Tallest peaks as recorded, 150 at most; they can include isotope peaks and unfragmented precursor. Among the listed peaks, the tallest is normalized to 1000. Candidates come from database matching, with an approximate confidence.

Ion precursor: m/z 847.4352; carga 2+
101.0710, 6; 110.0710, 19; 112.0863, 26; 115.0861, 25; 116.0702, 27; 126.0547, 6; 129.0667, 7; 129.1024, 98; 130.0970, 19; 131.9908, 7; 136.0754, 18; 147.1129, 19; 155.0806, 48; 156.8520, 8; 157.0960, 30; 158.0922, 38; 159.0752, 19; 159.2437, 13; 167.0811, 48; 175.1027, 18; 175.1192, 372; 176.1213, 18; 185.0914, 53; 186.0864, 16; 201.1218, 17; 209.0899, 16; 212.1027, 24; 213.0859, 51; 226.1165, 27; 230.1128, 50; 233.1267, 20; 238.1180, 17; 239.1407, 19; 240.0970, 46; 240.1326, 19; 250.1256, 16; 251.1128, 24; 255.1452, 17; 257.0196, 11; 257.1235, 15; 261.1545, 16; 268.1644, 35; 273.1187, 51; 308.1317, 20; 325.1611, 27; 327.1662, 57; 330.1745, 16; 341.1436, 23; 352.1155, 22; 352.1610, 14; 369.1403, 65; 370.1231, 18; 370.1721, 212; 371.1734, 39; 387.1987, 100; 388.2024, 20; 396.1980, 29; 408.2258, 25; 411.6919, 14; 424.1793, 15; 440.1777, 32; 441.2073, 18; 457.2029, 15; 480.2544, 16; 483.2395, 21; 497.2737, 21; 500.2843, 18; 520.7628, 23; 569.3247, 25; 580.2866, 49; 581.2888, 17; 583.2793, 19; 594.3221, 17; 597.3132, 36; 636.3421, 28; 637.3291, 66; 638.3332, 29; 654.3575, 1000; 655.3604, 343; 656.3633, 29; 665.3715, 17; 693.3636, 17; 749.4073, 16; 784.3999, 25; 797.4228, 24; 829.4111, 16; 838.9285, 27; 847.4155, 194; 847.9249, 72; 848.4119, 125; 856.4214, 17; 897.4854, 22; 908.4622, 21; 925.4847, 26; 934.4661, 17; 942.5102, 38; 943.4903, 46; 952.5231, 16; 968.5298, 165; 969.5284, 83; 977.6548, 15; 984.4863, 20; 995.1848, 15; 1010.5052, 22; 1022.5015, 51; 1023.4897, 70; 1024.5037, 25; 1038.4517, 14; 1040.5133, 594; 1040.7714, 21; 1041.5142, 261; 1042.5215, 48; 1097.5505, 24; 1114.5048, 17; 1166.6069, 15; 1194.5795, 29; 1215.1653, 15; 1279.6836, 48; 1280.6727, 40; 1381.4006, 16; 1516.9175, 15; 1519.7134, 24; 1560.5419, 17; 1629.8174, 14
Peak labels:
175.1192  y1
387.1987  y3
500.2843  y4
654.3575  y6
984.4863  y9
1097.5505  y10
185.0914  b2
441.2073  b5
597.3132  b6
797.4228  b8
925.4847  b9
1040.5133  b10
520.7628  b10++
1194.5795  b12
158.0922  y1-NH3
273.1187  y2-NH3
370.1721  y3-NH3
636.3421  y6-H2O
637.3291  y6-NH3
167.0811  b2-H2O
238.1180  b3-H2O
424.1793  b5-NH3
580.2866  b6-NH3
693.3636  b7-NH3
908.4622  b9-NH3
1022.5015  b10-H2O
1023.4897  b10-NH3
157.0960  a2
897.4854  a9
838.9285  precursor-NH3++
129.0667  AG internal
155.0806  PG internal
159.0752  SA internal
186.0864  GQ internal
201.1218  LS internal
213.0859  DP internal
257.1235  AGQ internal
268.1644  PGL internal
341.1436  QDP internal
101.0710  Q immonium
112.0863  R-NH3 immonium
176.1213  y1 13C
371.1734  y3-NH3 13C
388.2024  y3 13C
581.2888  b6-NH3 13C
638.3332  y6-NH3 13C
655.3604  y6 13C
656.3633  y6 13C2
1041.5142  b10 13C
1042.5215  b10 13C2
First choice: PSAGQRLSQDPGLPDR
ID confidence: confident
Could also be: n/a
Molecular formula: C70H116N24O25
Monoisotopic mass: 1692.8543 Da
Precursor error: +0.9 ppm
Precursor neutral mass: 1692.856 Da

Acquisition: The fragments were produced by HCD. Origin: chemical peptide synthesis.